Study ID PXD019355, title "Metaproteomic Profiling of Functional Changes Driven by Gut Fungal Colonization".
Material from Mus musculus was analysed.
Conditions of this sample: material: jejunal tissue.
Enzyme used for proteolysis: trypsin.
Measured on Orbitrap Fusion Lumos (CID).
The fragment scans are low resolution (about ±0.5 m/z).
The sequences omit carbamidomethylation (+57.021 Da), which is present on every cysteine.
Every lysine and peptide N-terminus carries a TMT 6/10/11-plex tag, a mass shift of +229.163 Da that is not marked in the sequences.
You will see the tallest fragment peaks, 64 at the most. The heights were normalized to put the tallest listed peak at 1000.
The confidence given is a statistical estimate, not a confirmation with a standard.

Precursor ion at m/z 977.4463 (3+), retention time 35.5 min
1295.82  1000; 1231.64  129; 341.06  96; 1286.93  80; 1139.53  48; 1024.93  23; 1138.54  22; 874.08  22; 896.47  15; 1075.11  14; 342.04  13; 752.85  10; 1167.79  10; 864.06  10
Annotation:
* 341.06 = y3
* 874.08 = b11^2
* 1024.93 = b14^2
* 1231.64 = b18^2
* 1286.93 = y21^2 or b19-18^2
* 1295.82 = b19^2
Top candidate: EDGNEEDKENQGDETQGQQPPQ (probable, 90%)
Modifications: only the fixed ones
Theoretical neutral mass: 2929.3215 Da
Error: -1.5 ppm
Matched intensity: 90%
Bond coverage: 4 of 21
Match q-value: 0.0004
Protein match: Y-box-binding protein 1 (Ybx1, P62960)
Species: Mus musculus
Measured neutral mass: 2929.317 Da
Termini: one end was not made by the enzyme